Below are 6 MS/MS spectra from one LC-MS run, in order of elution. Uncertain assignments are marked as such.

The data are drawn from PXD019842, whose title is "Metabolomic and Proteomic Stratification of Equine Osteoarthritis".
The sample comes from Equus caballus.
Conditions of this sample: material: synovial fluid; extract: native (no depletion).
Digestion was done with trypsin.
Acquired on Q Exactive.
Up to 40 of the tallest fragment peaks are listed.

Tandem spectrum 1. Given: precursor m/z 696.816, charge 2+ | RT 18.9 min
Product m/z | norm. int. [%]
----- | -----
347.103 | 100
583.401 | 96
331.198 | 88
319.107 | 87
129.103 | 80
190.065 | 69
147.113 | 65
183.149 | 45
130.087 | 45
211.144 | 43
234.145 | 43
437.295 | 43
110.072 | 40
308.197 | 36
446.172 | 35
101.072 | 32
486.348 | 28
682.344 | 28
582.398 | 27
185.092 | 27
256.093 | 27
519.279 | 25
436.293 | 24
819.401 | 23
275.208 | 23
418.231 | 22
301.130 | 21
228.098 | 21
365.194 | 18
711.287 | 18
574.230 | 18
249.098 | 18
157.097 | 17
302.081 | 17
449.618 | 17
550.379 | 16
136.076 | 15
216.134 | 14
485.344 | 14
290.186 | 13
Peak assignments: y1 +K = 147.113, y2 +S = 234.145, y3 +P = 331.198, y4 +S = 418.231, y5 +T = 519.279, y6 +Y = 682.344, y7 +H = 819.401, b2 +(cam)-C(cam)E = 347.103, b3 +V = 446.172, b4 +Q = 574.230, b5 +H = 711.287, y1-18 = 129.103, y1-17 = 130.087, y2-18 = 216.134, a1 = 190.065, a2 = 319.107, internal SP-28 = 157.097, internal SP = 185.092, internal HY = 301.130, internal VQH = 365.194, imm. Q = 101.072, imm. H = 110.072, imm. Y = 136.076
Sequence: (cam)-C(cam)EVQHYTSPSK, probability 0.70

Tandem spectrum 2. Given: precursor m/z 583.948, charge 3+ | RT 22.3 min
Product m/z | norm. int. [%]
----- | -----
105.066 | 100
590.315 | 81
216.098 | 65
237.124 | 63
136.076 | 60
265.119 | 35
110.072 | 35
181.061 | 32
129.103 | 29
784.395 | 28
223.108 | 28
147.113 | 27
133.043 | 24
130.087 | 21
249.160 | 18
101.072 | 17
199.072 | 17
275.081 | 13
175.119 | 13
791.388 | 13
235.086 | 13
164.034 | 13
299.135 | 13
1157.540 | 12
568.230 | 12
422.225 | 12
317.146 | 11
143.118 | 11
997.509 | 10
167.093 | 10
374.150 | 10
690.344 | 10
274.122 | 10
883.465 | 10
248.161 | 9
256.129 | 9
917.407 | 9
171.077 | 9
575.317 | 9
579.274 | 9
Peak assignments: y1 +K = 147.113, y2 +T = 248.161, y4 +SS = 422.225, y6 +PA = 590.315, y8 +GH = 784.395, y9 +V = 883.465, y10 +N = 997.509, y11 +C(cam) = 1157.540, y11^2 = 579.274, b2 +SQ = 216.098, b3 +T = 317.146, y1-18 = 129.103, y1-17 = 130.087, b2-17 = 199.072, b3-18 = 299.135, internal TY-28 = 237.124, internal PAS = 256.129, internal TY = 265.119, internal IC(cam) = 274.122, internal C(cam)N = 275.081, internal C(cam)NV = 374.150, imm. Q = 101.072, imm. H = 110.072, imm. C(cam) = 133.043, imm. Y = 136.076
Sequence: SQTYIC(cam)NVGHPASSTK, probability 0.75

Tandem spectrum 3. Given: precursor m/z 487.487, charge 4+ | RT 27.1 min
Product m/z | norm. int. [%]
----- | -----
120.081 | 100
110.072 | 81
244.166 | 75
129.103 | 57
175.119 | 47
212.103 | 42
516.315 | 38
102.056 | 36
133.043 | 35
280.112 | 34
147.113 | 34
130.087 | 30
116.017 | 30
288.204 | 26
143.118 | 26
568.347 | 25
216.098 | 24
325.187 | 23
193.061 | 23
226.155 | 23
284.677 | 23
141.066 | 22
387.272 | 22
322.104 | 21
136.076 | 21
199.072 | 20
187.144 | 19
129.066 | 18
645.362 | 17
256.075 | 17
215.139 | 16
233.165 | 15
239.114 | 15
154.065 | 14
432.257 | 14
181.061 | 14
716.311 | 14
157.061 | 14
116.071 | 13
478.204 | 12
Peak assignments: y1 +K = 147.113, y2 +P = 244.166, y5 +PNL = 568.347, y5^2 = 284.677, y1-18 = 129.103, y1-17 = 130.087, y2-18 = 226.155, a2 = 216.098, internal PNL = 325.187, internal HKD(-h2o)D = 478.204, imm. E = 102.056, imm. H = 110.072, imm. F = 120.081, imm. C(cam) = 133.043
Sequence: NEC(cam)FLTHKD(-h2o)DHPNLPK, probability 0.15 / NEC(cam)FLTHKDD(-h2o)HPNLPK, probability 0.15 / NE(-h2o)C(cam)FLTHKDDHPNLPK, probability 0.05

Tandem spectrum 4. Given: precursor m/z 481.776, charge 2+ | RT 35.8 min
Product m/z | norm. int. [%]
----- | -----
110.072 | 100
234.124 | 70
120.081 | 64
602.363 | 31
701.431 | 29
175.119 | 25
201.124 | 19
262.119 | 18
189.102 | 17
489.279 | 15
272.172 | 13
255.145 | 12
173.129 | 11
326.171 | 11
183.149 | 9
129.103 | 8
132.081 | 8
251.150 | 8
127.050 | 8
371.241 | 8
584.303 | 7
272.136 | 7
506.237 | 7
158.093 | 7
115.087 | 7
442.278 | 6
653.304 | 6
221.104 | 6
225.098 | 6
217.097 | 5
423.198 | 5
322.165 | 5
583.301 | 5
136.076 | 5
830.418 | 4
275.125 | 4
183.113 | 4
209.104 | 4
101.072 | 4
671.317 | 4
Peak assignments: y1 +R = 175.119, y4 +SLN = 489.279, y5 +L = 602.363, y6 +V = 701.431, b2 +(cam)-GF = 262.119, y1-17 = 158.093, y2-17 = 272.136, a2 = 234.124, internal LS-28 = 173.129, internal LS-18 = 183.113, internal LS = 201.124, imm. F = 120.081
Sequence: (cam)-GFVLSLNR, probability 0.70

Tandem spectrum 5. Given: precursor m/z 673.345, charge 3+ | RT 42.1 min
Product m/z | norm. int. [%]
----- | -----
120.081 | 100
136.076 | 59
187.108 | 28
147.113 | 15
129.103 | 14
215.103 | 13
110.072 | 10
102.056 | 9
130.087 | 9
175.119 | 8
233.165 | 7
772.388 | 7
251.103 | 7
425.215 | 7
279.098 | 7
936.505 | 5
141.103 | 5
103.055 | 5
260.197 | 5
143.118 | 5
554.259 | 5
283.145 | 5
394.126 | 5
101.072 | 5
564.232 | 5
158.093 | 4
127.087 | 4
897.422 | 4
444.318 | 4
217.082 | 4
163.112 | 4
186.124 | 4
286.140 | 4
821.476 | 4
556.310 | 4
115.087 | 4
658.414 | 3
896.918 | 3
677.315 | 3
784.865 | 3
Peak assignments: y1 +K = 147.113, y2 +I = 260.197, y4 +AL = 444.318, y6 +DV = 658.414, y7 +Y = 821.476, y8 +D = 936.505, b1 +(cam)-K = 186.124, b5 = 556.310, b7 +SE = 772.388, y1-18 = 129.103, y1-17 = 130.087, b4-18 = 425.215, internal DV-28 = 187.108, internal DV = 215.103, internal SE = 217.082, internal YD-28 = 251.103, internal YD = 279.098, internal DVA = 286.140, internal DYD = 394.126, imm. E = 102.056, imm. F = 120.081, imm. Y = 136.076
Sequence: (cam)-KAEGISEFYDYDVALIK, probability 0.60 / K(cam)AEGISEFYDYDVALIK, probability 0.10 / KAE(cam)GISEFYDYDVALIK, probability 0.05

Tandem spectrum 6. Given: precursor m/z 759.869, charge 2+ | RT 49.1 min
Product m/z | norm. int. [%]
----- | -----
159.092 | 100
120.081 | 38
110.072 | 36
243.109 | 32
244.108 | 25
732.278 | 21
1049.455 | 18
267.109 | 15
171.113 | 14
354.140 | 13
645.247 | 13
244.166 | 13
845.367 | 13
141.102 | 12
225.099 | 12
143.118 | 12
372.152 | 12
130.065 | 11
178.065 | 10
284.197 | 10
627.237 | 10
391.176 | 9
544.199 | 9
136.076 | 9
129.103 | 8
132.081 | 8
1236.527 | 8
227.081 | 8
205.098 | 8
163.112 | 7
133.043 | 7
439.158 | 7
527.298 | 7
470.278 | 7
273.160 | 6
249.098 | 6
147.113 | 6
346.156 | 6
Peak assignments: y2 +HS = 243.109, y3 +E = 372.152, y5 +GD = 544.199, y6 +T = 645.247, y7 +S = 732.278, y8 +L = 845.367, y10 +GF = 1049.455, b2 +LG = 171.113, b3 +I = 284.197, b4 +W = 470.278, b5 +G = 527.298, y2-18 = 225.099, y3-18 = 354.140, y6-18 = 627.237, a2 = 143.118, internal GF = 205.098, internal WG = 244.108, internal EH-18 = 249.098, internal EH = 267.109, internal WGF = 391.176, internal GDEH = 439.158, imm. H = 110.072, imm. F = 120.081, imm. W = 159.092
Sequence: LGIWGFLSTGDEHS, probability 0.99